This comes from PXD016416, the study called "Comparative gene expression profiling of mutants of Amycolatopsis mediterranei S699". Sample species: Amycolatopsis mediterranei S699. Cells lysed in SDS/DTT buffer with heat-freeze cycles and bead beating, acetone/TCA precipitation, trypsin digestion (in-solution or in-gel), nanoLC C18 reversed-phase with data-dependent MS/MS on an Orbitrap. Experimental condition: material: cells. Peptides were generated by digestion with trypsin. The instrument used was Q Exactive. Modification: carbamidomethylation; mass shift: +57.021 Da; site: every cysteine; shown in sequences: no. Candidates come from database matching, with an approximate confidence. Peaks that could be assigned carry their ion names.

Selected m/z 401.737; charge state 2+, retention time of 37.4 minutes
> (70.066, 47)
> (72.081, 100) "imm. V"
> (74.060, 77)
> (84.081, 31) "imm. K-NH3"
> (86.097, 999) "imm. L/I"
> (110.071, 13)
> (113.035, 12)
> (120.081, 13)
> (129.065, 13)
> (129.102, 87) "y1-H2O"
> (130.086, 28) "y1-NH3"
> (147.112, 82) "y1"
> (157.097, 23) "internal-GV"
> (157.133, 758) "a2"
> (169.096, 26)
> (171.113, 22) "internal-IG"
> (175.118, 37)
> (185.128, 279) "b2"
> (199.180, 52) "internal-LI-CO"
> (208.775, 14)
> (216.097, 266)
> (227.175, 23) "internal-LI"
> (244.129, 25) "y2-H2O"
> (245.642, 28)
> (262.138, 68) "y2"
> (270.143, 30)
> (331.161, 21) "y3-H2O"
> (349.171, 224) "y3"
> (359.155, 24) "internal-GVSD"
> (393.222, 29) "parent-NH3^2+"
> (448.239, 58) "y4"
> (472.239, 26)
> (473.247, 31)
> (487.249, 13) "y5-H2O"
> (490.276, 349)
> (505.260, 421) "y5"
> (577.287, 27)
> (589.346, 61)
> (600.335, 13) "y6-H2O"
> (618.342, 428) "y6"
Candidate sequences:
* ALIGVSDK [99%]
Mods: none
Monoisotopic mass: 801.4596 Da
Explained intensity: 78%
Backbone bonds with an ion: 6 of 7
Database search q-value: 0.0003
Source protein: Bifunctional purine biosynthesis protein PurH (purH, A0A9R0NRI4)
Location: 13-20
Residues the ladder does not order: A1-L2